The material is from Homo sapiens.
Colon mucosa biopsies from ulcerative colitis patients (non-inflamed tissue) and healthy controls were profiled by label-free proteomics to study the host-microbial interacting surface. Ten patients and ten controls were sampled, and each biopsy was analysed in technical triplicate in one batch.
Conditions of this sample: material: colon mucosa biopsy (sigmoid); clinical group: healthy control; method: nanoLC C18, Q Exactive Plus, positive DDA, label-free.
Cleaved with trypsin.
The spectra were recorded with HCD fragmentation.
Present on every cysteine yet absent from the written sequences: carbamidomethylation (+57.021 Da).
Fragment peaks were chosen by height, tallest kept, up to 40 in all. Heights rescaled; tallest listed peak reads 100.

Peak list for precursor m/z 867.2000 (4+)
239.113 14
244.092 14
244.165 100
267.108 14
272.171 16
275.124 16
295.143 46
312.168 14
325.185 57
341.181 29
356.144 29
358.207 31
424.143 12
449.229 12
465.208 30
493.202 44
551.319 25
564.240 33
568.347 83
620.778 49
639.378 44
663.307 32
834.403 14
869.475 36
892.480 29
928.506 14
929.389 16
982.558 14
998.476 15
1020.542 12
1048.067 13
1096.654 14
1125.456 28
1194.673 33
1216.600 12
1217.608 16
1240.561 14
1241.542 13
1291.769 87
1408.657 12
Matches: {"IWHHTFYN(+0.98)ELRVAPEEHPILLTEAPLNPK": "50%", "IWHHTFYNELRVAPEEHPILLTEAPLNPK isolated at M+1": "10%", "none of these": "40%"}
A deamidated peptide is hard to tell from a heavier isotope of the unmodified one.
Neutral mass: 3464.771 Da
Peak assignments for the leading candidate: 244.165 (y2) | 358.207 (y3) | 568.347 (y5) | 639.378 (y6) | 869.475 (y8) | 982.558 (y9) | 341.181 (y3-NH3) | 551.319 (y5-NH3) | 663.307 (b10-NH3(2+)) | 272.171 (a2) | 325.185 (internal PLN) | 356.144 (internal PEE) | 493.202 (internal PEEH)